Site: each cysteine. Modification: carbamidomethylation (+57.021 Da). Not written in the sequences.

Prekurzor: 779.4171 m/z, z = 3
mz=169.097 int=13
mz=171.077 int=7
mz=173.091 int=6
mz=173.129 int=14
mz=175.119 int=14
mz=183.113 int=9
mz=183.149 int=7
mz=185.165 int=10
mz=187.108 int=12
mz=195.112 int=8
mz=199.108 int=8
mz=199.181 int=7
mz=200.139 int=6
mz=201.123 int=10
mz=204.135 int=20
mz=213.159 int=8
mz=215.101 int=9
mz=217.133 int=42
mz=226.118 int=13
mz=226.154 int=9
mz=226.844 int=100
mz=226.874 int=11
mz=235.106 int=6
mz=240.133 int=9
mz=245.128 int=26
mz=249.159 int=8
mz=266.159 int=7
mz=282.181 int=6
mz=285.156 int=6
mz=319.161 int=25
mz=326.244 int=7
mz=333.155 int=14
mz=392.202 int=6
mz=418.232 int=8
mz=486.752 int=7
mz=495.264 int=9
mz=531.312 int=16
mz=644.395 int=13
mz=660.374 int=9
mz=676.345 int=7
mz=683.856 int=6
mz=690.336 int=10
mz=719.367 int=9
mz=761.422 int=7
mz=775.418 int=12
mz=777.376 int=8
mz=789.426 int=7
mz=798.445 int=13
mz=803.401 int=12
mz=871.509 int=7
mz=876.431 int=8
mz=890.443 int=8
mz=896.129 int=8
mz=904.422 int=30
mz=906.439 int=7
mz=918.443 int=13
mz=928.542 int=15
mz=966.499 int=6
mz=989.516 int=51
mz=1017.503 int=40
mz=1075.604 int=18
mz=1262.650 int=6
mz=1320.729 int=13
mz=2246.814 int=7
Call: VDSNFRQGIPFFGQVLLVDGK (very high, 99%)
PTMs: none
Monoisotopic mass: 2335.2325 Da
Error: -1.3 ppm
Backbone bonds with an ion: 11 of 20
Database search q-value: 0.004
Protein match: Alpha-2-macroglobulin (A2M, F6RI47)
Protein positions: 355-375
Annotation: {"204.135": "y_2", "319.161": "y_3", "418.232": "y_4", "531.312": "y_5", "266.159": "y_5^2+", "644.395": "y_6", "871.509": "y_8", "928.542": "y_9", "1075.604": "y_10", "660.374": "y_12^2+", "215.101": "b_2", "904.422": "b_8", "1017.503": "b_9", "187.108": "a_2", "876.431": "a_8", "989.516": "a_9", "285.156": "internal GQV", "326.244": "internal VLL", "333.155": "internal FGQ", "676.345": "internal PFFGQV"}

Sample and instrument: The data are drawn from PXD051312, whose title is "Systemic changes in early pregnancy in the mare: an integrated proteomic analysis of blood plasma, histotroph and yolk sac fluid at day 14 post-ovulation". The biological material was derived from Equus caballus. Experimental condition: health: non-pregnant; time: day 14 post-ovulation. Proteins were digested with trypsin. Fragmented by HCD.